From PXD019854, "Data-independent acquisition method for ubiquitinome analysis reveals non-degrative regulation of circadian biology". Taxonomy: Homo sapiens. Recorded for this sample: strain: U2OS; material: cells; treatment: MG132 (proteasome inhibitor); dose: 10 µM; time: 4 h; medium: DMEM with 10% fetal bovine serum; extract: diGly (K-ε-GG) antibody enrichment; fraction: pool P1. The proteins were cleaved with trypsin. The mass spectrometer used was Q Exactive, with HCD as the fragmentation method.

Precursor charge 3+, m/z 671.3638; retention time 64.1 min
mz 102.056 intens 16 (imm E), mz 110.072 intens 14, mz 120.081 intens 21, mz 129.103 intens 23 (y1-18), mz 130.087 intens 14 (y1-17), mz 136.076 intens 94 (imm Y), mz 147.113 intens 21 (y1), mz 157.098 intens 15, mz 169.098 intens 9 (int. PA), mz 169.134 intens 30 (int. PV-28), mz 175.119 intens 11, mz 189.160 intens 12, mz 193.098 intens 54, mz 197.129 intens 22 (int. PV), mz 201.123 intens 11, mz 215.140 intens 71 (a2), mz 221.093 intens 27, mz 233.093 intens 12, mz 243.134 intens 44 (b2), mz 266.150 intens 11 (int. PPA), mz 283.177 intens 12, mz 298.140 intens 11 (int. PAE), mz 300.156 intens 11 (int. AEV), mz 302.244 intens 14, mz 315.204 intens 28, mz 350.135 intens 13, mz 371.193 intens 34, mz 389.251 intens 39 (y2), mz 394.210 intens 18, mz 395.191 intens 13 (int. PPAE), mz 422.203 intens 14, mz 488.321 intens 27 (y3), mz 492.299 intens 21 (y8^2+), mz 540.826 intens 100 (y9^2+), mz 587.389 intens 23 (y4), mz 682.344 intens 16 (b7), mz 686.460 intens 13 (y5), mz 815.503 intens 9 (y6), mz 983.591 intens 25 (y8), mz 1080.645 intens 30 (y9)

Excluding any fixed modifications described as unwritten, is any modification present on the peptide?
Yes, this peptide has a diglycine remnant of ubiquitin on K17.

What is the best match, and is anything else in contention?
  LEEGGPVYSPPAEVVVK(gg)K, 0.99

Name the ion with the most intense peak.
The m/z 540.826 peak is y9^2+, meaning the last 9 residues (PPAEVVVKK), charge 2+.